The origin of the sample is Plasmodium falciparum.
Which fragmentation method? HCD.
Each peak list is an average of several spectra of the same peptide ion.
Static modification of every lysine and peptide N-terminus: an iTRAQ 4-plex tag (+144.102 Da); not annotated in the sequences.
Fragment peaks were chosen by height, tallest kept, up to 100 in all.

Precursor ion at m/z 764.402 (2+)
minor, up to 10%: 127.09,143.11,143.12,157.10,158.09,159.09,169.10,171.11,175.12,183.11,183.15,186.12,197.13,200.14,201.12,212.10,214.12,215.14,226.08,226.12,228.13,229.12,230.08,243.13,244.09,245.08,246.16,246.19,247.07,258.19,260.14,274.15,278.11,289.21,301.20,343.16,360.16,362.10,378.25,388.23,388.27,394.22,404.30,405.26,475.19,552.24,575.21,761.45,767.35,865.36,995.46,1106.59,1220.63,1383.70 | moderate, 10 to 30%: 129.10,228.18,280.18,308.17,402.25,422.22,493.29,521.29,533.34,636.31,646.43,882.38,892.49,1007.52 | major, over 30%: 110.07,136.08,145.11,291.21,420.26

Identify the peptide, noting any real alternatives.
YNVDMDLLEK
Confidence: very strong, 99%

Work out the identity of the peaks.
Y immonium 136.08; cleaved tag 145.11; internal NV-CO 186.12; internal DL-CO 201.12; internal NV 214.12; internal LE-CO 215.14; internal DL 229.12; internal LE 243.13; internal DM 247.07; a1 280.18; y1 291.21; b1 308.17; internal MDL 360.16; internal DMD 362.10; a2 394.22; y2-H2O 402.25; y2 420.26; b2 422.22; internal DMDL 475.19; a3 493.29; b3 521.29; y3 533.34; b4 636.31; y4 646.43; y5 761.45; b5 767.35; b6-NH3 865.36; b6 882.38; y6 892.49; b7 995.46; y7 1007.52; y8 1106.59; y9 1220.63

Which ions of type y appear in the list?
y1, y2, y3, y4, y5, y6, y7, y8 and y9.